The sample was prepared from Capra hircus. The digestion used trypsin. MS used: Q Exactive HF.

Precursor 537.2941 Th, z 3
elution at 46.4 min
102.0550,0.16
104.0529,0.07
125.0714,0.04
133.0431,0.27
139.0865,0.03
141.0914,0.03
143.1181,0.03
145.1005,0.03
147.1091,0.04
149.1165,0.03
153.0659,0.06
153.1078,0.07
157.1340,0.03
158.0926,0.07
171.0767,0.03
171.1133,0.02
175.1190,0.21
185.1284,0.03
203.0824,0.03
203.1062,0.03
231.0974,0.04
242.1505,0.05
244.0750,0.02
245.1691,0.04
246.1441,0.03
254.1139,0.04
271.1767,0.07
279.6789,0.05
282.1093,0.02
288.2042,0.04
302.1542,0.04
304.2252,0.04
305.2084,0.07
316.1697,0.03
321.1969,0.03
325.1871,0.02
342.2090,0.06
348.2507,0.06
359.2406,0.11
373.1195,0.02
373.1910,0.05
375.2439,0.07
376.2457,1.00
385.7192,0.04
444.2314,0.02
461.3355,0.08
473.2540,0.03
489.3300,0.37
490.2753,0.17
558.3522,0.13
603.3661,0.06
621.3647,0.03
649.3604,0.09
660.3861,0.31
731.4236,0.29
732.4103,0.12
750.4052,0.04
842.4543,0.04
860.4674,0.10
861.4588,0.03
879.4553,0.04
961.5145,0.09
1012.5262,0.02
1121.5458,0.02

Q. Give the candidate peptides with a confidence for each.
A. [+304.2054]-AIC[+57.0215]TEAGLMALR
How sure: firm, 99%

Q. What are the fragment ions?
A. {"b1": 376.2457, "b2": 489.3300, "y6": 660.3861, "y7": 731.4236, "immonium C(cam)": 133.0431, "y1": 175.1190, "immonium E": 102.0550, "y3": 359.2406, "y8": 860.4674, "y9": 961.5145, "b3": 649.3604, "a2": 461.3355, "y2-17": 271.1767, "immonium M": 104.0529, "y1-17": 158.0926, "y5": 603.3661, "int(AGL)": 242.1505, "int(AGLM)": 373.1910, "b4": 750.4052, "y8-18": 842.4543, "int(GLM)": 302.1542, "int(TE)": 231.0974, "b5": 879.4553, "y2": 288.2042, "int(AL-28)": 157.1340, "a3": 621.3647, "int(GL-28)": 143.1181, "int(LMA)": 316.1697, "int(AL)": 185.1284, "y4-17": 473.2540, "int(GL)": 171.1133, "y10": 1121.5458}

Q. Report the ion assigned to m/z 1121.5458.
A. At m/z 1121.5458 the ion is y10, which denotes the last 10 residues (CTEAGLMALR), charge 1+.

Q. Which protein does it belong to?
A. 26S proteasome regulatory subunit 4 (PSMC1, A0A452EY56), residues 397 to 408.

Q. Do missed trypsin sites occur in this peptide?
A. No, none.